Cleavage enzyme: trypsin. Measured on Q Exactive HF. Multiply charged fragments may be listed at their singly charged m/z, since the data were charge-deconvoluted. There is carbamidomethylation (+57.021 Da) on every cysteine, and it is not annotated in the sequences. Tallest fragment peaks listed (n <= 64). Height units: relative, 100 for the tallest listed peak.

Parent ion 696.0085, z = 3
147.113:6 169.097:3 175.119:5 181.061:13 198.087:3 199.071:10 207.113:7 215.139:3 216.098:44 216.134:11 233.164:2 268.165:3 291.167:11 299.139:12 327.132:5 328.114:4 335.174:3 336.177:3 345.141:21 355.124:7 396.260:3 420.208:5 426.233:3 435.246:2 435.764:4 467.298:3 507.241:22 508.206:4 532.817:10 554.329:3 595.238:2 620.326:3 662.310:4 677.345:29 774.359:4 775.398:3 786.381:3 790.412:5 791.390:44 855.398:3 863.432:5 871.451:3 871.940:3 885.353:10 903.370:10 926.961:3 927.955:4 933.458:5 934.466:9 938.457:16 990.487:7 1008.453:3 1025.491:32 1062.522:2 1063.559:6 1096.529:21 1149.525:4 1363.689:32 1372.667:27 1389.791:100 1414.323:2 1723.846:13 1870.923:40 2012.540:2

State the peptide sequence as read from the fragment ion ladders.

The neutral mass calculated from the precursor m/z 696.0085 and charge 3+ is 2085.004 Da.

The y series is read from the C-terminus and starts from water plus a proton (19.018):
y1 147.113: +128.095 = K
y3 291.167: +144.054 = a gap (could be G + S, in either order)
y4 420.208: +129.041 = E
y5 507.241: +87.033 = S
y6 620.326: +113.085 = L/I
y7 677.345: +57.019 = G
y8 791.390: +114.045 = N
y9 938.457: +147.067 = F
y10 1025.491: +87.034 = S
y11 1096.529: +71.038 = A
y 1363.689: +267.160 = an unassigned stretch
y 1870.923: +507.234 = an unassigned stretch
Interval from the last y ion to the full peptide (MH+): 215.09 = a gap (could be N + T, or Q + S, in either order)

b ladder as read from the N-terminus, with a proton (1.007) as the base:
b2 216.098: +215.091 = a gap (could be N + T, or Q + S, in either order)
b3 345.141: +129.043 = E
b4 508.206: +163.065 = Y
b5 595.238: +87.032 = S
b 990.487: +395.249 = an unassigned stretch

Between the cleavages of b 595.238 and y 1363.689, by the precursor mass: 128.09 = K

The steps fix <gap 215.091>EYSK<gap 267.160>ASFNGLSE<gap 144.054>K, where a mass stands for residues that they leave open. L = Leu or Ile.

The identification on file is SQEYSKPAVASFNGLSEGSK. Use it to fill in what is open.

- SQ: calculated 215.091, observed 215.091
- PAV: calculated 267.158, observed 267.160
- GS: calculated 144.053, observed 144.054
The peptide's calculated mass is 2085.001 Da.

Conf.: high, 99%
Marked peaks: 147.11: y1 | 291.17: y3 | 420.21: y4 | 507.24: y5 | 620.33: y6 | 677.35: y7 | 791.39: y8 | 938.46: y9 | 1025.49: y10 | 1096.53: y11 | 1363.69: y14 | 1870.92: y18 | 216.10: b2 | 345.14: b3 | 508.21: b4 | 595.24: b5 | 990.49: b9 | 216.13: y2-H2O | 774.36: y8-NH3 | 926.96: y18-H2O++ | 198.09: b2-H2O | 199.07: b2-NH3 | 327.13: b3-H2O | 328.11: b3-NH3 | 169.10: int. PA | 268.17: int. PAV | 396.26: int. KPAV | 426.23: int. PAVAS